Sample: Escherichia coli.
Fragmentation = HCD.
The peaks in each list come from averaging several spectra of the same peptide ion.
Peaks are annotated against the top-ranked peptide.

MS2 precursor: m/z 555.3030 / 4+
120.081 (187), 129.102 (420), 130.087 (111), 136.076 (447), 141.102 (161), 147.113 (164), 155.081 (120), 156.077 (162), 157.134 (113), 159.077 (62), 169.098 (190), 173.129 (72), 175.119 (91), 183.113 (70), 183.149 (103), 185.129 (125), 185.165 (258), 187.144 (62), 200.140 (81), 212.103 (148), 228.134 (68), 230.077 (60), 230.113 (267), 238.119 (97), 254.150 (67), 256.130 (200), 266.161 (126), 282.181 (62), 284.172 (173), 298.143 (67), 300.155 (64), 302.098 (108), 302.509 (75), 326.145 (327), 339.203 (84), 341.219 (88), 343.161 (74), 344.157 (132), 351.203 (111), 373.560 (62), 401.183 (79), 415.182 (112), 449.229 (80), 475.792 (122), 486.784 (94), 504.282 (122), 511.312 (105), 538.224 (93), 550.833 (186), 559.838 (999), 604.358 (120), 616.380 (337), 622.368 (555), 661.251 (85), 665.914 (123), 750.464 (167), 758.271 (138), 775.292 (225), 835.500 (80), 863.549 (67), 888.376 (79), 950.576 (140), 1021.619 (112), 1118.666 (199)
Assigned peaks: 129.102: y(1)-18, 130.087: y(1)-17, 141.102: int PA-28, 147.113: y(1), 157.134: a(2), 159.077: int AS, 169.098: int PA, 185.129: b(2), 200.140: int NL-28, 228.134: int NL, 230.077: int DN, 238.119: int PAS-18, 256.130: int PAS, 266.161: y(2)-18, 282.181: int LPA, 284.172: y(2), 300.155: b(3), 302.098: int ADD, 339.203: int PLQ, 343.161: int DNL, 373.560: y(10)^3, 415.182: b(4), 475.792: y(8)^2, 511.312: y(9)^2, 550.833: y(10)-18^2, 559.838: y(10)^2, 616.380: y(11)^2, 622.368: y(5), 661.251: b(6), 665.914: y(12)^2, 750.464: y(6), 758.271: b(7)-17, 775.292: b(7), 863.549: y(7), 888.376: b(8), 950.576: y(8), 1021.619: y(9), 1118.666: y(10)
Peptide: IADDMDNLVLPASLKPLQHK
Assignment confidence: almost certain, 99%
Mods: none | Elemental formula: C98H164N26O30S | Calculated monoisotopic mass: 2217.1827 Da | Share of listed intensity explained: 64% | Cleavages seen: 15 of 19 | Protein: Phosphoenolpyruvate synthase regulatory protein (ppsR, P0A8A4) | Position in protein: 184-203 | Order taken from the database: I1-A2, M5-D6, P16-Q18